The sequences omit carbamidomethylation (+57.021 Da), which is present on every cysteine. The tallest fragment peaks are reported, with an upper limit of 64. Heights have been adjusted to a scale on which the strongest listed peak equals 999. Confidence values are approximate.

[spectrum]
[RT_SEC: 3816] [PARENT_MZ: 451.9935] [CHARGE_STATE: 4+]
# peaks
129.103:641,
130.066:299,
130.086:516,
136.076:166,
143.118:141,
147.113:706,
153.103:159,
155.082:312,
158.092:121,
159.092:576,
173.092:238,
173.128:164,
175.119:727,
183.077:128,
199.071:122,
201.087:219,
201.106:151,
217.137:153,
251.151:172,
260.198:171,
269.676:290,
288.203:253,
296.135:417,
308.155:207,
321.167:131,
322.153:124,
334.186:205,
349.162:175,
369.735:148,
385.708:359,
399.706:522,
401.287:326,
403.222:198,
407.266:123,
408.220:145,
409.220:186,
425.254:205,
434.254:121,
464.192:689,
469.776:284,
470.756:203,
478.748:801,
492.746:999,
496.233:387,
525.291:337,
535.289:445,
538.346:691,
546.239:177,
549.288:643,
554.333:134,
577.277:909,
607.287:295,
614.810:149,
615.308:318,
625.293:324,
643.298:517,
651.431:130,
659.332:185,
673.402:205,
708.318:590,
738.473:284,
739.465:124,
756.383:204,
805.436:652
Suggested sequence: ASHLSELEAESIHILR, 99%
Bond coverage: 11 of 15 | Species: Myxococcus xanthus | Neutral mass: 1803.945 Da | Order not shown by the fragments: A1-H3, S5-E6, L7-E8
Peak assignments: 158.092 = y(1)-17, 175.119 = y(1), 269.676 = y(4)(2+), 288.203 = y(2), 296.135 = b(3), 369.735 = y(6)(2+), 401.287 = y(3), 409.220 = b(4), 425.254 = y(7)-18(2+), 434.254 = y(7)(2+), 469.776 = y(8)(2+), 525.291 = y(9)-18(2+), 538.346 = y(4), 607.287 = b(6)-18, 625.293 = b(6), 651.431 = y(5)

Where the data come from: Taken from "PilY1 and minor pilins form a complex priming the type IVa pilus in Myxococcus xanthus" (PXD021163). organism=Myxococcus xanthus DK 1622. Experimental condition: strain: DK1622 derivative. Digestion: trypsin. Recorded on Q Exactive.